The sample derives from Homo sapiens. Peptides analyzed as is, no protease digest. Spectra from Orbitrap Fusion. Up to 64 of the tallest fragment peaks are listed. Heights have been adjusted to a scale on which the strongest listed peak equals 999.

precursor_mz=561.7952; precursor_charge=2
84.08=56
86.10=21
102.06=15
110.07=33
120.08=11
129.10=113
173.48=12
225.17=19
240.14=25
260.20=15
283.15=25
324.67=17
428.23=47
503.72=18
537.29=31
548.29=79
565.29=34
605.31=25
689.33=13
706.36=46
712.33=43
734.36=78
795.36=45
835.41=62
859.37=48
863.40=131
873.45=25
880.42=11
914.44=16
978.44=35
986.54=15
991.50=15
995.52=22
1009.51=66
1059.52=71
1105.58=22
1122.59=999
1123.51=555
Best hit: RIYDGEEKI
Conf.: good, 90%
Mods: none
Calculated monoisotopic mass: 1121.5717 Da
Mass error: +3.7 ppm
Matched intensity: 53%
Cleavages seen: 5 of 8
Neutral mass: 1121.576 Da
Fragment assignments:
84.08=56 <K-NH3 immonium>
86.10=21 <L/I immonium>
102.06=15 <E immonium>
110.07=33 <none>
120.08=11 <none>
129.10=113 <none>
173.48=12 <none>
225.17=19 <none>
240.14=25 <none>
260.20=15 <y2>
283.15=25 <none>
324.67=17 <none>
428.23=47 <none>
503.72=18 <none>
537.29=31 <none>
548.29=79 <b4>
565.29=34 <none>
605.31=25 <b5>
689.33=13 <none>
706.36=46 <a6>
712.33=43 <none>
734.36=78 <b6>
795.36=45 <none>
835.41=62 <a7>
859.37=48 <none>
863.40=131 <b7>
873.45=25 <none>
880.42=11 <none>
914.44=16 <none>
978.44=35 <none>
986.54=15 <none>
991.50=15 <b8>
995.52=22 <none>
1009.51=66 <none>
1059.52=71 <none>
1105.58=22 <none>
1122.59=999 <precursor>
1123.51=555 <none>